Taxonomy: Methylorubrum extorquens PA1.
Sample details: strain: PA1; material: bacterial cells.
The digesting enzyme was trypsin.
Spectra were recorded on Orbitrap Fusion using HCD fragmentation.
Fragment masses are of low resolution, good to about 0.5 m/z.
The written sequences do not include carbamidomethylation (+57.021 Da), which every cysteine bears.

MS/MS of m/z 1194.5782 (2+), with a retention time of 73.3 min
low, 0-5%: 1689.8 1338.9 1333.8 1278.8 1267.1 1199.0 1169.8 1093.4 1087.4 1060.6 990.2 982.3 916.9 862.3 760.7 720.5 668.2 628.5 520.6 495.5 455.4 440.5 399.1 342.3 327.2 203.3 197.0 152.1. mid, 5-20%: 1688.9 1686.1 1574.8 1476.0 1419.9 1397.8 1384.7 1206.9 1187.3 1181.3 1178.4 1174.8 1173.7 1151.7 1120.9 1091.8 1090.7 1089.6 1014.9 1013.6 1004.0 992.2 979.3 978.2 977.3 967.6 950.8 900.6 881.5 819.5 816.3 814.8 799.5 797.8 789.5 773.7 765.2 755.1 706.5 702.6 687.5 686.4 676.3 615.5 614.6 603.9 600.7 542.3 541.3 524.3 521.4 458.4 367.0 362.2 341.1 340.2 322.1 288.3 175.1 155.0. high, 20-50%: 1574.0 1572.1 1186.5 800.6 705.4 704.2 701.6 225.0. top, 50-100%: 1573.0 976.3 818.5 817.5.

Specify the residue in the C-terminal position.
R (arginine).

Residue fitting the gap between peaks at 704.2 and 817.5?
Observed 113.3, residue mass 113.1, matched to leucine or isoleucine (L/I).

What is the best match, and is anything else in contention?
SHDSNYLPGPDDIYISPTQIR
Posterior probability: 99%

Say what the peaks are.
175.1: y(1) | 225.0: b(2) | 288.3: y(2) | 340.2: b(3) | 524.3: b(5)-NH3 | 541.3: b(5) | 614.6: y(5) | 676.3: a(6) | 686.4: b(6)-H2O | 701.6: y(6) | 702.6: y(6) M+1 | 704.2: b(6) | 705.4: b(6) M+1 | 789.5: a(7) | 799.5: b(7)-H2O | 800.6: b(7)-NH3 | 814.8: y(7) | 817.5: b(7) | 818.5: b(7) M+1 | 1090.7: y(9) | 1091.8: y(9) M+1 | 1186.5: precursor-NH3^2+ | 1572.1: y(14)

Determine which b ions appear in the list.
b2, b3, b5, b6 and b7.

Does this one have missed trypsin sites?
None.

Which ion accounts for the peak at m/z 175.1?
It is y(1) at m/z 175.1: the last residue (R), charge 1+.

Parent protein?
Transcription termination factor Rho (rho, A0A2N9AUW6), residues 136 to 156.